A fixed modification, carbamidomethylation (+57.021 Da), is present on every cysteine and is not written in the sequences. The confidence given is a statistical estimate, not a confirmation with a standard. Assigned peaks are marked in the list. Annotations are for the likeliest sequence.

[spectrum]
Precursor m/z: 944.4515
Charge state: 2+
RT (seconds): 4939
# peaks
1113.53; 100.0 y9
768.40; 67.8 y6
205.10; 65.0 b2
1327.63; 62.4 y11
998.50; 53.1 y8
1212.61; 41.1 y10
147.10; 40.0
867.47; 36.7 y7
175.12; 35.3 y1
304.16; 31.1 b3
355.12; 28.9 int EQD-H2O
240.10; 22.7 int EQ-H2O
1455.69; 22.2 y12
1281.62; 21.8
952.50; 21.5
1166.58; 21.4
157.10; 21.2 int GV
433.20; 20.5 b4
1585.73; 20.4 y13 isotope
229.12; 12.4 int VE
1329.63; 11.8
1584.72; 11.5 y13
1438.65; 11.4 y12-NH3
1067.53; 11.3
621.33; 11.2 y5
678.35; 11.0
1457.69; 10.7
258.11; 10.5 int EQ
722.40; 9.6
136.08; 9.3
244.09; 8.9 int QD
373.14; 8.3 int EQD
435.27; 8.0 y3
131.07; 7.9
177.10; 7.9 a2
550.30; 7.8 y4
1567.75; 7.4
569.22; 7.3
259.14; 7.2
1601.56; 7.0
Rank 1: FGVEQDVDMVFAS[Formyl]FIR
Confidence: 90%
Lower-ranked matches: n/a
Mods: formylation on S13
Chemical formula: C86H126N20O26S
Error: +0.6 ppm
Matched intensity: 78%
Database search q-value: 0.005
Species: Sus scrofa
Observed mass: 1886.888 Da

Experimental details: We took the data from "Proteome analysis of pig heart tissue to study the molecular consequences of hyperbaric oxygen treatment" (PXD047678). Organism: Sus scrofa domesticus. Recorded for this sample: material: heart tissue (left ventricle); treatment: control (normobaric ventilation); extract: Triton X-100 insoluble pellet (myofilaments). Peptides were generated by digestion with trypsin. Spectra were recorded on Q Exactive using HCD fragmentation.